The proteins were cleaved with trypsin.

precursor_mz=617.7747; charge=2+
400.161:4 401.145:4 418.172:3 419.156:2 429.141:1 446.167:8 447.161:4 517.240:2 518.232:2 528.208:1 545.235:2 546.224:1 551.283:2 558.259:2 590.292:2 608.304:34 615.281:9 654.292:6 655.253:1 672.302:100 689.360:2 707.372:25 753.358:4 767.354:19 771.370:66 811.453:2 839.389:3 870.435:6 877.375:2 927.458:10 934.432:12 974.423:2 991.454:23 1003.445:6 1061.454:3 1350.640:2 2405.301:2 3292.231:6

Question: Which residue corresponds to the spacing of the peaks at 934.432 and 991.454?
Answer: Spacing 57.022 -> glycine (G), residue mass 57.021.

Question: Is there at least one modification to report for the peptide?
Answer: Yes, the peptide is modified: oxidation on M9.

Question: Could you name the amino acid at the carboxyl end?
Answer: Lysine, symbol K.

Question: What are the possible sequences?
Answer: ENGYVGGYM(+15.99)TK
Chance of being right: 99%

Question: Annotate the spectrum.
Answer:
- b4-H2O, 446.167
- b5-H2O, 545.235
- b5-NH3, 546.224
- y5-CH4SO, 551.283
- y4, 558.259
- y6-CH4SO, 608.304
- y5, 615.281
- y6-H2O, 654.292
- y6, 672.302
- y7-CH4SO, 707.372
- y7-H2O, 753.358
- y7, 771.370
- y8-CH4SO, 870.435
- y9-CH4SO, 927.458
- y8, 934.432
- y9-NH3, 974.423
- y9, 991.454

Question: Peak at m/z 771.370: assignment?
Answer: The signal at m/z 771.370 is annotated y7: the last 7 residues (VGGYMTK), charge 1+.

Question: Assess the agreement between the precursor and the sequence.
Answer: Calculation gives m/z 617.7741, hence an error of +1.0 ppm.

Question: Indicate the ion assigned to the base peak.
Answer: m/z 672.302 is y6: the last 6 residues (GGYMTK), charge 1+.

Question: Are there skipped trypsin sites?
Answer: None were missed.